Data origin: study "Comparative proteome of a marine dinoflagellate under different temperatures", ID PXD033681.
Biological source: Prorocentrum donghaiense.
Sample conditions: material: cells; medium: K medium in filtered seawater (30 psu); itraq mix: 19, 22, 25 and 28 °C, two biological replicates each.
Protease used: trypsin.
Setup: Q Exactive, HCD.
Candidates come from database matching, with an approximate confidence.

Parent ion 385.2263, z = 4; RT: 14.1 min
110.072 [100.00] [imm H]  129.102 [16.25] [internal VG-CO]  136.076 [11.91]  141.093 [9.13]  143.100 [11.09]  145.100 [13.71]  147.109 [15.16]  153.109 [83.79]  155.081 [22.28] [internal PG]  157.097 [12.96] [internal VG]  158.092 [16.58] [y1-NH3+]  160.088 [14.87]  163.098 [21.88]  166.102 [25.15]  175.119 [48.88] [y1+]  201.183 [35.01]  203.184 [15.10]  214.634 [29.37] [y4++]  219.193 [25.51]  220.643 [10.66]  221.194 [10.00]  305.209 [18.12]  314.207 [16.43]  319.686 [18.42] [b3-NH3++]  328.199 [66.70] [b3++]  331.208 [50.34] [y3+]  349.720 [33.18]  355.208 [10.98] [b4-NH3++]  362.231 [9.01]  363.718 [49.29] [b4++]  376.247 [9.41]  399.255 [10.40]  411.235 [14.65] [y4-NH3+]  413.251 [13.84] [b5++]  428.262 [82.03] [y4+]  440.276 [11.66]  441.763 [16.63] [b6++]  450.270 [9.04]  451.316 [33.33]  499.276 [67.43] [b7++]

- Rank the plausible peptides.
  [iTRAQ8plex]-RGHAVGDIPGVR
Estimated probability: 0.99

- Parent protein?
  40S ribosomal protein S23 (PCOR1329_LOCUS13363, A0ABN9QR14, Prorocentrum cordatum), residues 134 to 145 (other genes whose proteins hold it: 3).

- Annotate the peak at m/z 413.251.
  What appears at m/z 413.251 is b5++, namely the first 5 residues (RGHAV), charge 2+.

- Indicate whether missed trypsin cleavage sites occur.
  1, namely after R1.